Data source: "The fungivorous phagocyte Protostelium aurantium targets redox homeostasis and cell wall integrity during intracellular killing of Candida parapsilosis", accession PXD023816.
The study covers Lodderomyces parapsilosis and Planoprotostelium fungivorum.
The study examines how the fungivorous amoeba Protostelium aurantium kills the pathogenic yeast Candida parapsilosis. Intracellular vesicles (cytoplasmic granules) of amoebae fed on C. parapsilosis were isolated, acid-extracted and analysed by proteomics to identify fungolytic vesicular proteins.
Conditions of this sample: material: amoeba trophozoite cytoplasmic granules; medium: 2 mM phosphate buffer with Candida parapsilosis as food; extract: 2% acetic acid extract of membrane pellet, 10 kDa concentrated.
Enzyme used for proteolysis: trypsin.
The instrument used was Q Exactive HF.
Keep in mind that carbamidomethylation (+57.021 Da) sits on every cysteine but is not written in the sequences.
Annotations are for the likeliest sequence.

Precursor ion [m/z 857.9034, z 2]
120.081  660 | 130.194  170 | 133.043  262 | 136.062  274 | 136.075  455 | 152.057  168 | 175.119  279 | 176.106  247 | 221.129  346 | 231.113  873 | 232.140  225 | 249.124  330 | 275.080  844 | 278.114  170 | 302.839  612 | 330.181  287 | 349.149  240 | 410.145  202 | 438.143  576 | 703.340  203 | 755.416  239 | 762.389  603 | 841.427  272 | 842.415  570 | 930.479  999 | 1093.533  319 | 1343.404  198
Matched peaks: 175.119 y_1, 232.140 y_2, 762.389 y_7, 930.479 y_9, 1093.533 y_10, 249.124 b_2, 842.415 y_8-NH3, 231.113 b_2-H2O, 330.181 b_3-H2O, 221.129 a_2, 275.080 int. CN, 278.114 int. NY, 349.149 int. NYA, 438.143 int. CNY, 120.081 immonium F, 133.043 immonium C(cam), 136.075 immonium Y
Peptide: FTVCNYAPPGNYVGR
Confidence in the match: 90%
Modified residues: only the fixed ones
Calculated mass: 1713.7933 Da
Explained intensity: 76%
Bonds covered: 6 of 14
Protein: Lipoprotein (PROFUN_05425, A0A2P6NQS3)
Location: 208-222
Residues the ladder does not order: F1-T2, V3-N5, A7-P8, P9-V13